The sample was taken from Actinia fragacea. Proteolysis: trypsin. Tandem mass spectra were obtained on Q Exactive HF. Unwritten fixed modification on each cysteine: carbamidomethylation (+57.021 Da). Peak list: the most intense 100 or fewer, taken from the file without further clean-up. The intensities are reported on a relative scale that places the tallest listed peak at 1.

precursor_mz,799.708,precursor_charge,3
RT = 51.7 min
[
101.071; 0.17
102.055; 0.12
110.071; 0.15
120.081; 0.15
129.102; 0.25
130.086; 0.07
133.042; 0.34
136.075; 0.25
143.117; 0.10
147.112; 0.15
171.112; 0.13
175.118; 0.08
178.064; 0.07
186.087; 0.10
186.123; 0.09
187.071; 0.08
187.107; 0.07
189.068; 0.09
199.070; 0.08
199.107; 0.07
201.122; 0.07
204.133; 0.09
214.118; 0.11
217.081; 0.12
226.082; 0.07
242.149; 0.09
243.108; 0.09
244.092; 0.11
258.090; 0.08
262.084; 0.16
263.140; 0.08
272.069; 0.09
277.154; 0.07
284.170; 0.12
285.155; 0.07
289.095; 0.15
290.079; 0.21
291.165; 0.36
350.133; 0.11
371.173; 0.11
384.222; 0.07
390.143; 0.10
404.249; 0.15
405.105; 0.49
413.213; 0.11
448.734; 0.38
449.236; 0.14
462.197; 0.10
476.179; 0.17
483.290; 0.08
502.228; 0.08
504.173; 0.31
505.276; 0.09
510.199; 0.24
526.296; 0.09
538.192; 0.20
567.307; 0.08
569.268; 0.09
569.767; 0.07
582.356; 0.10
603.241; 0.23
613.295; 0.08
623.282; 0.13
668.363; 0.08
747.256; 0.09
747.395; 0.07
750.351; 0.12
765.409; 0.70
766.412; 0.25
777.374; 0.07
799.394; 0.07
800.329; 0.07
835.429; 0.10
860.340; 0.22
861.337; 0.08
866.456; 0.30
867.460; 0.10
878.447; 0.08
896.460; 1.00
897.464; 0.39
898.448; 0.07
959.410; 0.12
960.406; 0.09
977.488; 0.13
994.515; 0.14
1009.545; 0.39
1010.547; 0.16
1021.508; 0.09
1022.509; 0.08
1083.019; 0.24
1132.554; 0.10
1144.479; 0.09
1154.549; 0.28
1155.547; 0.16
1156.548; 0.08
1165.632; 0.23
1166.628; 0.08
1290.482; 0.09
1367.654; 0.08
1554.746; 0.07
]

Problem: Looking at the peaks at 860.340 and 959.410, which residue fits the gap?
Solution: The interval measures 99.070 and matches valine (V), residue mass 99.068.

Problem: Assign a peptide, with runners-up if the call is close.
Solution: VADEGDCLVAGGVCQTPTYLSGK (99%)

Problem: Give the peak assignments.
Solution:
101.07: Imm-Q
102.06: Imm-E
129.10: y1-H2O+
130.09: y1-NH3+
133.04: Imm-C(cam)
136.08: Imm-Y
143.12: a2+
147.11: y1+
171.11: b2+
186.09: int AGG
186.12: y2-H2O+
187.11: y2-NH3+
204.13: y2+
214.12: int GGV
285.16: int VAGG
291.17: y3+
390.14: int CQT
404.25: y4+
567.31: y5+
569.27: y10-NH3++
569.77: y10-NH3++ isotope
668.36: y6+
747.26: b7+
747.40: y7-H2O+
765.41: y7+
766.41: y7+ isotope
860.34: b8+
861.34: b8+ isotope
866.46: y8+
867.46: y8+ isotope
959.41: b9+
960.41: b9+ isotope
977.49: y9-NH3+
994.52: y9+
1144.48: b12+
1154.55: y10+
1155.55: y10+ isotope
1156.55: y10+ 2nd isotope
1367.65: y13+

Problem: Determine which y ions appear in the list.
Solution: y1, y2, y3, y4, y5, y6, y7, y8, y9, y10 and y13.

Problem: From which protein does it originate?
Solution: Betaine--homocysteine S-methyltransferase 1-like (LOC116294619, A0A6P8HSE7, Actinia tenebrosa), residues 104 to 126.